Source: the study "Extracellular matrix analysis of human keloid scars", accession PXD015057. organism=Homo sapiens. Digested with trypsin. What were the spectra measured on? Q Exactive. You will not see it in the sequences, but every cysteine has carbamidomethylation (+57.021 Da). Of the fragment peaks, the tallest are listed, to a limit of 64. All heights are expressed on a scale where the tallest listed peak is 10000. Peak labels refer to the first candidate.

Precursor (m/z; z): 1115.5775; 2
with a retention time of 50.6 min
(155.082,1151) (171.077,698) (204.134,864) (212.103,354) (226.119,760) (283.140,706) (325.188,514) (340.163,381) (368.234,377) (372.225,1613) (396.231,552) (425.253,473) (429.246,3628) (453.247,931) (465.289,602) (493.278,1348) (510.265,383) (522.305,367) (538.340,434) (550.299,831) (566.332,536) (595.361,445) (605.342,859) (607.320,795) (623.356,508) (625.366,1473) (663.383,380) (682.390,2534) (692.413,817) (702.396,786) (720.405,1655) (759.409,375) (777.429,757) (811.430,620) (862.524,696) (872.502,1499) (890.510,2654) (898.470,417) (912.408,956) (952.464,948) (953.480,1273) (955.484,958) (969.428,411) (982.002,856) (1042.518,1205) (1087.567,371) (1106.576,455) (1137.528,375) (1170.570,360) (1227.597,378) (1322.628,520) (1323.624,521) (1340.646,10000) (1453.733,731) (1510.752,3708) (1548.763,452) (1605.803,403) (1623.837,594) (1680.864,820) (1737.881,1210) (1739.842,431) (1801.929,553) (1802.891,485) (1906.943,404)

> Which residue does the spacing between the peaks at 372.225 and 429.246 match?
Observed 57.021, residue mass 57.021, matched to glycine (G).

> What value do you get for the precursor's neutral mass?
The expression (m/z − 1.00728) × 2 evaluates to 2229.140 Da.

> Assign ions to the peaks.
155.08 is b2; 171.08 is int P(ox)G; 204.13 is y2; 226.12 is int GPA; 283.14 is int GPAG; 325.19 is b4; 372.23 is y4; 429.25 is y5; 453.25 is int PAGGIG; 493.28 is b6; 522.31 is a7; 550.30 is b7; 607.32 is b8; 625.37 is y7; 682.39 is y8; 692.41 is a9; 702.40 is b9-H2O; 720.41 is b9; 759.41 is b10-H2O; 777.43 is b10; 811.43 is y9; 872.50 is b11-H2O; 890.51 is b11; 898.47 is y10; 953.48 is y22^2; 955.48 is y11; 982.00 is y23^2; 1042.52 is y12; 1106.58 is p-H2O^2; 1170.57 is y13; 1227.60 is y14; 1322.63 is y15-H2O; 1323.62 is y15-NH3; 1340.65 is y15; 1453.73 is y16; 1510.75 is y17; 1548.76 is b18; 1623.84 is y18; 1680.86 is y19; 1737.88 is y20

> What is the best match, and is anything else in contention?
  GPLGPAGGIGLP(ox)GQSGSEGPVGPAGK (very likely)